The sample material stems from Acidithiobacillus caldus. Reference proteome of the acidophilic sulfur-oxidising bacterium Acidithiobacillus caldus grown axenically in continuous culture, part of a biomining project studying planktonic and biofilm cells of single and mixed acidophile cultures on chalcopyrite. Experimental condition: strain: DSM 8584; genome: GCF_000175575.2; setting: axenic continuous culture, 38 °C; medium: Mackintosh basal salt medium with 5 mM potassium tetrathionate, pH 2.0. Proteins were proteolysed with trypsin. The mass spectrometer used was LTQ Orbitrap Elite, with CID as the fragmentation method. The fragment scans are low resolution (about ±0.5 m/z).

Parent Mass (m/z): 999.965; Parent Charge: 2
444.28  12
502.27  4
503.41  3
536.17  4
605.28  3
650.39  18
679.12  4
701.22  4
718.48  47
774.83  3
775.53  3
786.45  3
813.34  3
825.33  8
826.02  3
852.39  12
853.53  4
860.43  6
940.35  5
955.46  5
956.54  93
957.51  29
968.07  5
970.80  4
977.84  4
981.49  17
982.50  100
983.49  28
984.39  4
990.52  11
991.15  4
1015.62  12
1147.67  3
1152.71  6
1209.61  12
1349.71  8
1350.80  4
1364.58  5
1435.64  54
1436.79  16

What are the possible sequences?
FSDTLPEGHYSDFLNTR (confidence 99%)

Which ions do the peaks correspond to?
650.39 → y5+
852.39 → y7+ +SD
1015.62 → y8+ +Y
1152.71 → y9+ +H
1209.61 → y10+ +G
605.28 → y10++
1435.64 → y12+ +PE
718.48 → y12++
774.83 → y13++ +L
1147.67 → b10+
1349.71 → b12+ +SD
536.17 → a5+
991.15 → p-H2O++
853.53 → y7+ isotope
1350.80 → b12+ isotope
1436.79 → y12+ isotope

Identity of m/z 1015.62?
Identity of m/z 1015.62: y8+ - the last 8 residues (YSDFLNTR), charge 1+.

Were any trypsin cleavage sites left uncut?
The peptide contains none.